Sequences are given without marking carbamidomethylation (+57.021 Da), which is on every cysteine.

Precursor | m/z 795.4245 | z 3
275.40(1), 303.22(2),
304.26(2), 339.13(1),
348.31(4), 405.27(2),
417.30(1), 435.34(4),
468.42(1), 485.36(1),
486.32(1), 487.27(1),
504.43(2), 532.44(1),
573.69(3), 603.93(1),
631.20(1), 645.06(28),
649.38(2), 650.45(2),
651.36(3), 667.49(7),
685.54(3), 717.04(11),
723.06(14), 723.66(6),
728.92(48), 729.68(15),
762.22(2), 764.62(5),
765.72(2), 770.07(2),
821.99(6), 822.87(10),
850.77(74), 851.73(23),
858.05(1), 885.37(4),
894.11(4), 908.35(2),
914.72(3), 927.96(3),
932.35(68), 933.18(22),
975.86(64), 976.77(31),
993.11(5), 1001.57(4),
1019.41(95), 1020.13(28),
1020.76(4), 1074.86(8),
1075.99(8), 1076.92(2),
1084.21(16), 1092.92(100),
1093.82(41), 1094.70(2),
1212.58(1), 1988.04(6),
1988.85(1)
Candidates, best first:
1. SLFSSYGDLEEAIVILDKVTGK | probable
Modifications: none; Formula: C108H174N24O36; Precursor error: -0.2 ppm; Backbone bonds with an ion: 8 of 21; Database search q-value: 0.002; Protein: UBP1-associated protein 2C (UBA2C, Q9LKA4); Precursor neutral mass: 2383.252 Da; Residues the ladder does not order: S1-L2, L9-D17, K18-K22
Marked peaks: 348.31: b3; 435.34: b4; 532.44: y5; 645.06: y18-H2O^3 or y18-NH3^3; 667.49: b6-H2O; 685.54: b6; 723.06: y20-H2O^3 or y20-NH3^3; 728.92: y20^3; 764.62: y14^2; 821.99: y15^2; 850.77: y16^2; 932.35: y17^2; 975.86: y18^2; 1019.41: y19^2; 1092.92: y20^2

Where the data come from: The sample was sourced from Arabidopsis thaliana. Proteolysis was carried out with trypsin. MS/MS acquired on LTQ Orbitrap Velos. Fragment m/z values are accurate only to about 0.5.